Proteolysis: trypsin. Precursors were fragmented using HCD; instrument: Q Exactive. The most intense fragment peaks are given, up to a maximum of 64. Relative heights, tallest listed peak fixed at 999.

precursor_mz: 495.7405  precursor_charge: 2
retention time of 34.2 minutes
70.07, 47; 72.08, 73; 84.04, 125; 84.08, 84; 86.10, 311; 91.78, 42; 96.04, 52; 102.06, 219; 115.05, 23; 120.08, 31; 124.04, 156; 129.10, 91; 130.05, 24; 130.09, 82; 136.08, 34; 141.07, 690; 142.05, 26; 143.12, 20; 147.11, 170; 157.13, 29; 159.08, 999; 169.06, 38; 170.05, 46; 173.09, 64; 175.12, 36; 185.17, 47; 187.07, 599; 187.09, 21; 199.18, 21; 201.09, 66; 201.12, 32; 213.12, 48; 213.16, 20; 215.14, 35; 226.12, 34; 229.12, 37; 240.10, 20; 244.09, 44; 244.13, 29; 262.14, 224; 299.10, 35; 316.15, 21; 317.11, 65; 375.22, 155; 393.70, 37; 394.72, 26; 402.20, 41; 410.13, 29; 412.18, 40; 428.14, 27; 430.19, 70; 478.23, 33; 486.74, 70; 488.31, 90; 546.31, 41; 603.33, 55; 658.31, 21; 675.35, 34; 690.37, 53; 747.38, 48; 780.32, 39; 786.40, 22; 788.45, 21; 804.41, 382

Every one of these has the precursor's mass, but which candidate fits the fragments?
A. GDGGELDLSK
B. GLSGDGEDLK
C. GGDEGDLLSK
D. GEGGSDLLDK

Chosen: D (GEGGSDLLDK).

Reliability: 99%
Peak annotations:
imm. E-H2O: 84.04
imm. K-NH3: 84.08
imm. L/I: 86.10
imm. E: 102.06
int GG: 115.05
y1-H2O: 129.10
y1-NH3: 130.09
y1: 147.11
a2: 159.08
b2-H2O: 169.06
b2: 187.07
int DL-CO: 201.12
int DL: 229.12
b3: 244.09
y2-H2O: 244.13
y2: 262.14
int SDL: 316.15
int GGSD: 317.11
y3: 375.22
y8-H2O 2+: 393.70
p-H2O 2+: 486.74
y4: 488.31
y5: 603.33
y6: 690.37
y7: 747.38
y8-H2O: 786.40
y8: 804.41